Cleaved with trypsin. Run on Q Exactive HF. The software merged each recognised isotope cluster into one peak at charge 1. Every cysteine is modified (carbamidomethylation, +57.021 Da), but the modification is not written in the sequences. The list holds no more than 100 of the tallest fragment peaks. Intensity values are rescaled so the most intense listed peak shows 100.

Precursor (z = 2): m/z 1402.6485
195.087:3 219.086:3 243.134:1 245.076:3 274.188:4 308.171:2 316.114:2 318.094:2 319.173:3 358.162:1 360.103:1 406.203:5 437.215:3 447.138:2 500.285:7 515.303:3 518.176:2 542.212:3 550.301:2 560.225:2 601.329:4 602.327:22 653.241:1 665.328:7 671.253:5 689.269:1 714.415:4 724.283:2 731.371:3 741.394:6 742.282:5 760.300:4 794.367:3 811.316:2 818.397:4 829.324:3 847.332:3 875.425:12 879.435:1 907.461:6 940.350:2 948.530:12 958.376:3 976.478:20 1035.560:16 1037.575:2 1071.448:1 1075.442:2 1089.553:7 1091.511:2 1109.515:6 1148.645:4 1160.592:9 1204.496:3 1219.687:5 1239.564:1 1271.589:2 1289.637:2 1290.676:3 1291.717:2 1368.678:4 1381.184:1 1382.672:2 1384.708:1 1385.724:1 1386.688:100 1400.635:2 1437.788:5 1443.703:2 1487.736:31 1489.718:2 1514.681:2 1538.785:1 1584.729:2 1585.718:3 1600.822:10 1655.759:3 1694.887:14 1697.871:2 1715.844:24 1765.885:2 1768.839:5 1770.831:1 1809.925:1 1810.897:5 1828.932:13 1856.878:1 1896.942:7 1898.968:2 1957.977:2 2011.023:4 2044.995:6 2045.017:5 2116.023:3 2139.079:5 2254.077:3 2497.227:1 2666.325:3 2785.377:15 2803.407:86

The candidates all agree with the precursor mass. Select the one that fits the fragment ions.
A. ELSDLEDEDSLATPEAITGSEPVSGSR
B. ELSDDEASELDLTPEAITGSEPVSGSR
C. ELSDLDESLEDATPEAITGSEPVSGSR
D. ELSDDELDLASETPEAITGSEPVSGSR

B

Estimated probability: 99%
Fragment assignments:
- 243.134: b2
- 245.076: internal DE
- 316.114: internal DEA
- 318.094: internal SDD
- 319.173: y3
- 358.162: internal ELD
- 360.103: internal DDE
- 406.203: y4
- 447.138: internal SDDE
- 542.212: b5-H2O
- 560.225: b5
- 602.327: y6
- 671.253: b6-H2O
- 689.269: b6
- 731.371: y7
- 742.282: b7-H2O
- 760.300: b7
- 818.397: y8
- 829.324: b8-H2O
- 847.332: b8
- 875.425: y9
- 958.376: b9-H2O
- 976.478: y10
- 1071.448: b10-H2O
- 1089.553: y11
- 1160.592: y12
- 1204.496: b11
- 1289.637: y13
- 1368.678: y14-H2O
- 1386.688: y14
- 1487.736: y15
- 1600.822: y16
- 1715.844: y17
- 1828.932: y18
- 1957.977: y19
- 2044.995: y20
- 2116.023: y21